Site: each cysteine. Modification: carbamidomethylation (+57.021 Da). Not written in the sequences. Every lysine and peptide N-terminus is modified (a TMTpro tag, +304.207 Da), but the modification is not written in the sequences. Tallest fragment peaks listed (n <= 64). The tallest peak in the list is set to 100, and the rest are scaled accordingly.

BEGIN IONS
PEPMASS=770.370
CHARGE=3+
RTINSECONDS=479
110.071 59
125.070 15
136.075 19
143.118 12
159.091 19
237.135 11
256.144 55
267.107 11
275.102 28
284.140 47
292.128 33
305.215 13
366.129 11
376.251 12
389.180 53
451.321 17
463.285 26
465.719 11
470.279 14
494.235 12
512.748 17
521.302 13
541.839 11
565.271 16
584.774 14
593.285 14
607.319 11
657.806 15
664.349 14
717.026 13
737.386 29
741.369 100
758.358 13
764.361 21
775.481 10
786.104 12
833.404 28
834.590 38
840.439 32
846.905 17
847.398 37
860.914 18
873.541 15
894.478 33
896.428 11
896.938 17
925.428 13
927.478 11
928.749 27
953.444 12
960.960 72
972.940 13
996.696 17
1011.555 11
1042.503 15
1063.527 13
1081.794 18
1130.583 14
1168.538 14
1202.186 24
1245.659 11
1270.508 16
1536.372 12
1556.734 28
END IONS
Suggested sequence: ASYDVSDSGQLEHVQPWS [99%]
Mods: only the fixed ones | Elemental formula: C95[13C]7H150N24[15N]2O35 | Theoretical neutral mass: 2308.0932 Da | Share of listed intensity explained: 52% | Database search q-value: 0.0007 | Protein's organism: Homo sapiens | Measured neutral mass: 2308.088 Da | Cleavage: one end was not made by the enzyme | Order not fixed by the main ion series: Y3-D4, S8-E12, W17-S18
Peak identities: 292.128 y2, 389.180 y3, 376.251 b1, 463.285 b2, 741.369 b4, 840.439 b5, 927.478 b6, 1042.503 b7, 1556.734 b12, 847.398 b13^2+, 896.938 b14^2+, 960.960 b15^2+, 1168.538 b9-H2O, 764.361 p-H2O^3+, 237.135 internal HV, 256.144 internal PW-CO, 267.107 internal EH, 284.140 internal PW, 366.129 internal SYD, 494.235 internal EHVQ, 110.071 H immonium, 136.075 Y immonium, 159.091 W immonium, 305.215 whole tag

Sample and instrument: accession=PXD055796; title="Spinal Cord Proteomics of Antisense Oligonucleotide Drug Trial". The sample was sourced from Homo sapiens. The sample: run type: fraction series; material: spinal cord tissue; extract: high-pH reversed-phase peptide fraction; fraction: 49. Proteins were cut into peptides with trypsin. The mass spectrometer used was Orbitrap Astral, with HCD as the fragmentation method.